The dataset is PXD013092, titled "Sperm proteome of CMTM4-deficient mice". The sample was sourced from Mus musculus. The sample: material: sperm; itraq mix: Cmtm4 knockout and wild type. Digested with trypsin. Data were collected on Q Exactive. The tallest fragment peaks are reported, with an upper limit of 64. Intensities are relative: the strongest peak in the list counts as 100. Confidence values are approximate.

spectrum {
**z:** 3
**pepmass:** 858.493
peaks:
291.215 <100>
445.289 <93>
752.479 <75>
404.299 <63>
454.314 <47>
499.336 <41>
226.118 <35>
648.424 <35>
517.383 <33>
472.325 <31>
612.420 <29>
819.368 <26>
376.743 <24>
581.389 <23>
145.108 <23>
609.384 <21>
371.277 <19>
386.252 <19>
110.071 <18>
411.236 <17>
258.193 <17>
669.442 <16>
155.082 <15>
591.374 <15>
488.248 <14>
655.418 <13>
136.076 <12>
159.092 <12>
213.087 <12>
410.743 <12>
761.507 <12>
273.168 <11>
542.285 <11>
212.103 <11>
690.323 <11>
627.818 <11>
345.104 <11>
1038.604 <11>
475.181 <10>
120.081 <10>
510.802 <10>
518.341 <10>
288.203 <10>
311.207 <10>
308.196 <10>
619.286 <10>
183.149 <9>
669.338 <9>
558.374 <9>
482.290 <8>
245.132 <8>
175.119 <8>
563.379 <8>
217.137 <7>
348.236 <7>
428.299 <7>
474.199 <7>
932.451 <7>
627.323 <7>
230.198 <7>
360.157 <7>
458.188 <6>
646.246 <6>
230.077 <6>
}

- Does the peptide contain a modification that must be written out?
  Yes, modified as follows: an iTRAQ 4-plex tag on the N-terminus and an iTRAQ 4-plex tag on K24.

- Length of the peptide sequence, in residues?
  24 residues long.

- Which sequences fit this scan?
  [+144.1021]-QILLGPNTGLSGGMPGALPPLPGK[+144.1021]
Confidence: 99%
Next best: none found

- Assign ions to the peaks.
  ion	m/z
y1	291.22
y3	445.29
y6	752.48
b3	499.34
internal-PGA	226.12
b4	612.42
y6²⁺	376.74
whole tag	145.11
b2	386.25
b5	669.44
b1	273.17
b9	1038.60
internal-LPP	308.20
y4	558.37
y2	348.24

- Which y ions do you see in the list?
  y1, y2, y3, y4 and y6.

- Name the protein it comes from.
  Mitochondrial import receptor subunit TOM22 homolog (Tomm22, Q9CPQ3), residues 118 to 141.

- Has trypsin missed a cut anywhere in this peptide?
  It has none.

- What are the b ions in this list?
  b1, b2, b3, b4, b5 and b9.